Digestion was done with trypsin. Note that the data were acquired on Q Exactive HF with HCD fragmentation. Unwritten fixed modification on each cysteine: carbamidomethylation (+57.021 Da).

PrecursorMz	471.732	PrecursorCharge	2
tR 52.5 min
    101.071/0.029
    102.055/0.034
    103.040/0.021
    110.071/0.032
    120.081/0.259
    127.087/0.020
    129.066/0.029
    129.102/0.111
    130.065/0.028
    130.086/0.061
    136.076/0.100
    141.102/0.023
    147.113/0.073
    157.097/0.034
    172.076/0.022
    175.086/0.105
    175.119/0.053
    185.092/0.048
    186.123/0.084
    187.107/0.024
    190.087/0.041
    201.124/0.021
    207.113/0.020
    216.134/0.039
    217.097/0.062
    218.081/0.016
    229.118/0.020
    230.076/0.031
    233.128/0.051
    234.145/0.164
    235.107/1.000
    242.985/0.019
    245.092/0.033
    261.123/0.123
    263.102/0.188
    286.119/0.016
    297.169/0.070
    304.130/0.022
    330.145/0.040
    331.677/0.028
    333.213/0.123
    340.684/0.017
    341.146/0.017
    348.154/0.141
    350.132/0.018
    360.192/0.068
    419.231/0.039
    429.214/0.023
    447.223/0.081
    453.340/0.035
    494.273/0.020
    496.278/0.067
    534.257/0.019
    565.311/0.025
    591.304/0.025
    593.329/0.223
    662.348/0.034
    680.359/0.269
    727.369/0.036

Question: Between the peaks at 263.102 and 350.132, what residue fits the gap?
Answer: Spacing 87.030 -> serine (S), residue mass 87.032.

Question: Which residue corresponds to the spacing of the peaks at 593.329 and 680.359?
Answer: It works out to 87.030, which fits serine (S) (residue mass 87.032).

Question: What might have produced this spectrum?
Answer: DFSPYVSK
How sure: 99%

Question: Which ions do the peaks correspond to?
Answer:
120.08 immonium F
129.10 y(1)-H2O
130.09 y(1)-NH3
136.08 immonium Y
147.11 y(1)
157.10 internal SP-CO
185.09 internal SP
187.11 internal VS
216.13 y(2)-H2O
233.13 internal PY-CO
234.15 y(2)
235.11 a(2)
245.09 b(2)-H2O
261.12 internal PY
263.10 b(2)
297.17 y(5)++
330.15 internal SPY-H2O
331.68 y(6)-H2O++
333.21 y(3)
340.68 y(6)++
348.15 internal SPY
350.13 b(3)
360.19 internal PYV
447.22 internal SPYV
496.28 y(4)
593.33 y(5)
662.35 y(6)-H2O
680.36 y(6)

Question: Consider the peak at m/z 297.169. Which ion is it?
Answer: Ion: y(5)++. m/z: 297.169. Corresponds to the last 5 residues (PYVSK), charge 2+.

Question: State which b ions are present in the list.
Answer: b2 and b3.

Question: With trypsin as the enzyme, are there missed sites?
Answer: None present.

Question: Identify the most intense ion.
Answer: m/z 235.107 = a(2); the first 2 residues (DF), charge 1+, minus CO.